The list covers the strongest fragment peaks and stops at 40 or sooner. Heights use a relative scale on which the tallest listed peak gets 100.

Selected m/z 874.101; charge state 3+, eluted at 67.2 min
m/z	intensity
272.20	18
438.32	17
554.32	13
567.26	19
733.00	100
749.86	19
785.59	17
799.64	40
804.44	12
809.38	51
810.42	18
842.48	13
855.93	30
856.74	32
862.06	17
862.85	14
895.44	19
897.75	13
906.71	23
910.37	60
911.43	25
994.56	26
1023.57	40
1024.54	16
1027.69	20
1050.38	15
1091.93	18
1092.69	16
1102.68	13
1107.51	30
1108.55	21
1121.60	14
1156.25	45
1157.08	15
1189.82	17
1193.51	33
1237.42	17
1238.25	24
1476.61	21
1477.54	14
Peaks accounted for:
y8: 910.37
y7: 809.38
b22^2: 1156.25
y9: 1023.57
b15^2: 799.64
b11: 1107.51
b16^2: 855.93
b10: 994.56
y8+i: 911.43
b17^2: 906.71
b11+i: 1108.55
b19^2: 1027.69
b14^2: 749.86
b9: 895.44
y5: 567.26
b20^2: 1091.93
y7+i: 810.42
y22^2: 1189.82
y4: 438.32
y9+i: 1024.54
b17-18^2: 897.75
b11^2: 554.32
Interpretation: QNPPTSGNVVIFDEVITNQEGAYK (90%)
PTMs: none
Elemental formula: C115H178N30O40
Theoretical neutral mass: 2619.2817 Da
Backbone bonds with an ion: 11 of 23
Species: Sus scrofa
Precursor neutral mass: 2619.281 Da
Residues whose order the peaks leave open: Q1-N2, P3-V9, F12-E14, N18-Q19, G21-A22, Y23-K24

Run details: The peptides result from digestion with trypsin. Acquisition details: instrument LTQ Orbitrap Velos, fragmentation CID. Fragment m/z values are accurate only to about 0.5.